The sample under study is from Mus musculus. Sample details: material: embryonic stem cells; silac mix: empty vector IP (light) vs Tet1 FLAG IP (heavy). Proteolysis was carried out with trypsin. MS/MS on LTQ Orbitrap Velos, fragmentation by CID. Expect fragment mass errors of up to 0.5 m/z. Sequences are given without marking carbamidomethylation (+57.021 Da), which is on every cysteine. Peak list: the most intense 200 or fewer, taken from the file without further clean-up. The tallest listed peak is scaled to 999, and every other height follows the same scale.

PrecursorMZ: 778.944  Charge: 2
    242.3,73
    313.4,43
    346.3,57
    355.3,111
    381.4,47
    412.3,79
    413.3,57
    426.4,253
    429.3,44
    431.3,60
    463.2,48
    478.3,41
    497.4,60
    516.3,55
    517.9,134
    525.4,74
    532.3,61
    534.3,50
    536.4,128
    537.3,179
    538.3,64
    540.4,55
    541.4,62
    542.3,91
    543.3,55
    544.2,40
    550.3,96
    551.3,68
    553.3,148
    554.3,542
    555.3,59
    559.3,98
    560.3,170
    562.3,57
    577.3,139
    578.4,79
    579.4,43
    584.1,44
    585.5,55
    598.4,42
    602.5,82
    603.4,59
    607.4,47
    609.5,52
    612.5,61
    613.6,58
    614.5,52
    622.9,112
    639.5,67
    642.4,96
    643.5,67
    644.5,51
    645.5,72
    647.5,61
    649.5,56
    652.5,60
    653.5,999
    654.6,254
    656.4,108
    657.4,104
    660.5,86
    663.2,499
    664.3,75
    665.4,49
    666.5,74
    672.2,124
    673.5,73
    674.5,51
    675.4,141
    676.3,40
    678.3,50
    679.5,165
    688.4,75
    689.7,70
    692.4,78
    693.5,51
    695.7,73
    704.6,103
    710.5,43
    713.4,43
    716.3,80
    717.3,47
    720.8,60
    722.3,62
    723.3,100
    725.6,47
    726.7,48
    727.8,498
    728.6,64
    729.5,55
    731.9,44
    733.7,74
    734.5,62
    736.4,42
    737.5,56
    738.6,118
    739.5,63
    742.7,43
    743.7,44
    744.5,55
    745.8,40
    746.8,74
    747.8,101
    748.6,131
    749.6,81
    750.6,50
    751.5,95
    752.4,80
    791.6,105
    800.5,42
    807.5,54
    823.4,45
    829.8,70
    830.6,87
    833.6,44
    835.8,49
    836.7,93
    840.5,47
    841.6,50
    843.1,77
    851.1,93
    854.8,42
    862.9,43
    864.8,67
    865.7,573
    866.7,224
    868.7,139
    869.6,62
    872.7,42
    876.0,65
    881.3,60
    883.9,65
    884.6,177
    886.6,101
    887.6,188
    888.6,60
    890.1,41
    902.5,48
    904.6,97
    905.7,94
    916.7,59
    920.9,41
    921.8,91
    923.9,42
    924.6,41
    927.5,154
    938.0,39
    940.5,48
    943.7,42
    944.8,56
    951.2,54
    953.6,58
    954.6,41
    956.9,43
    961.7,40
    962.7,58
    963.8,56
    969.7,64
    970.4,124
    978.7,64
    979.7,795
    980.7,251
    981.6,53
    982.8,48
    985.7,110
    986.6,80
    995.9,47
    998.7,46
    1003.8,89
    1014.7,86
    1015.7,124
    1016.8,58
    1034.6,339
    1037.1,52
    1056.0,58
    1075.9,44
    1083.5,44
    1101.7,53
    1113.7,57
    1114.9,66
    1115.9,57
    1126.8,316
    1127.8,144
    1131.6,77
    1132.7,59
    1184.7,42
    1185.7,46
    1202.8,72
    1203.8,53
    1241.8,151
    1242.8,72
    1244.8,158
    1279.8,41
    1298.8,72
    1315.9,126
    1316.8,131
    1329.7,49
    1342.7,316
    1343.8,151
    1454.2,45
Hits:
1. LTTDFNVIVQALSK(+8.01) (very high)
Chemical formula: C64[13C]6H117N15[15N]2O22
Calculated monoisotopic mass: 1555.8701 Da
Explained intensity: 41%
Cleavages seen: 11 of 13
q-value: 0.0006
Source protein: Lupus La protein homolog (Ssb, P32067)
Location: 61-74
Stretches of unproven order: L1-T2, S13-K14
Explained peaks:
y2	242.3
y3	355.3
y4	426.4
y5	554.3
y6	653.5
y8	865.7
y9	979.7
y10	1126.8
y11	1241.8
y12	1342.7
y12++	672.2
b4	431.3
b6	692.4
b7	791.6
b8	904.6
b10	1131.6
b11	1202.8
b12	1315.9
y5-H2O	536.4
y9-H2O	961.7
y12-H2O++	663.2
b5-H2O	560.3
b6-NH3	675.4
b8-H2O	886.6
b8-NH3	887.6
b9-H2O	985.7
b11-H2O	1184.7
b11-NH3	1185.7
b12-NH3	1298.8
a5	550.3
y5 isotope	555.3
y6 isotope	654.6
b6-NH3 isotope	676.3
y8 isotope	866.7
b8-NH3 isotope	888.6
y9 isotope	980.7
y10 isotope	1127.8
b10 isotope	1132.7
b11 isotope	1203.8
y11 isotope	1242.8
y12 isotope	1343.8